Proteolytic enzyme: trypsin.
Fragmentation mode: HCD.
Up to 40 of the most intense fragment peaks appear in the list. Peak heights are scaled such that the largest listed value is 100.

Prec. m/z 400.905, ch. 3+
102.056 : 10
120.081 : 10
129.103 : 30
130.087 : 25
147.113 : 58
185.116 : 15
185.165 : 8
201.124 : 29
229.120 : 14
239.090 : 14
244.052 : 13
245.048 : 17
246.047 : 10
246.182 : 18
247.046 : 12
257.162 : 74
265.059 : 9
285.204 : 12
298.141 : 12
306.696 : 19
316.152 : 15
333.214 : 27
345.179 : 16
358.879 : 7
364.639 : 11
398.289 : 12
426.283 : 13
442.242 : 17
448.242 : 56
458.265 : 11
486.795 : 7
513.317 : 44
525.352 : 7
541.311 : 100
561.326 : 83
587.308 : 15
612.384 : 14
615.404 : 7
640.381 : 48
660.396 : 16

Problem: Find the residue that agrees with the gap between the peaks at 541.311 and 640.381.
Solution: The peaks are 99.070 apart, matching valine (V) with residue mass 99.068.

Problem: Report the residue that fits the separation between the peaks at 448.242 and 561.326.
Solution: With a residue mass of 113.084, leucine or isoleucine (L/I) matches the gap of 113.084.

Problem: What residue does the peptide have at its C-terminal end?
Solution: Lysine, K.

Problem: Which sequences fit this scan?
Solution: DIRGVVLDSVK (confidence 99%)

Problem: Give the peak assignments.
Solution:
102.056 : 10 ?
120.081 : 10 ?
129.103 : 30 y1-H2O
130.087 : 25 y1-NH3
147.113 : 58 y1
185.116 : 15 ?
185.165 : 8 ?
201.124 : 29 a2
229.120 : 14 b2
239.090 : 14 ?
244.052 : 13 ?
245.048 : 17 ?
246.047 : 10 ?
246.182 : 18 y2
247.046 : 12 ?
257.162 : 74 ?
265.059 : 9 ?
285.204 : 12 ?
298.141 : 12 internal LDS-H2O
306.696 : 19 ?
316.152 : 15 internal LDS
333.214 : 27 y3
345.179 : 16 ?
358.879 : 7 ?
364.639 : 11 ?
398.289 : 12 ?
426.283 : 13 internal IRGV
442.242 : 17 b4
448.242 : 56 y4
458.265 : 11 ?
486.795 : 7 y9^2
513.317 : 44 a5
525.352 : 7 ?
541.311 : 100 b5
561.326 : 83 y5
587.308 : 15 ?
612.384 : 14 a6
615.404 : 7 ?
640.381 : 48 b6
660.396 : 16 y6